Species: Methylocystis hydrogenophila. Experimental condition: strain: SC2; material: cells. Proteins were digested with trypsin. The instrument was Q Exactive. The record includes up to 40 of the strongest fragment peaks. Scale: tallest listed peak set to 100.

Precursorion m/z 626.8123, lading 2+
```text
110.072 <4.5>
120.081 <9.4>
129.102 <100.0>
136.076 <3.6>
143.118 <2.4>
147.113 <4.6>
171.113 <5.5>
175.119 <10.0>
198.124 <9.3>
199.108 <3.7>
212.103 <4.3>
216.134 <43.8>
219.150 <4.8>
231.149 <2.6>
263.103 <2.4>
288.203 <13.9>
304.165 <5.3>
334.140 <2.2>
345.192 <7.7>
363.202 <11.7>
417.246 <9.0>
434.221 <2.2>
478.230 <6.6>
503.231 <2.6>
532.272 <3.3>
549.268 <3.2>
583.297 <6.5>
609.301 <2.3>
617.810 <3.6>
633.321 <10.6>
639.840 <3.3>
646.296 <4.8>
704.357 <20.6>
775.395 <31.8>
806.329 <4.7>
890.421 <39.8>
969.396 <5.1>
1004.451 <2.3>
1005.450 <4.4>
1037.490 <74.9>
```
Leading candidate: SKFDAATDEIR - 0.50; alternatively SKFDAATDELR - 0.50
I/L variants: identical fragment masses.
Measured neutral mass: 1251.610 Da
Assigned peaks, assuming the first:
- y1, 175.12
- y2, 288.20
- y3, 417.25
- y4, 532.27
- y5, 633.32
- y6, 704.36
- y7, 775.40
- y8, 890.42
- y9, 1037.49
- y10^2+, 583.30
- b2, 216.13
- b3, 363.20
- b4, 478.23
- b5, 549.27
- b2-H2O, 198.12
- b2-NH3, 199.11
- b3-H2O, 345.19
- precursor-H2O^2+, 617.81
- int. FD, 263.10
- int. FDA, 334.14
- immonium F, 120.08
Looks chimeric with: NPAYC(+57.02)PDMAGR (2+), giving b2 212.10, y4 434.22, y6 646.30, y7 806.33, y8 969.40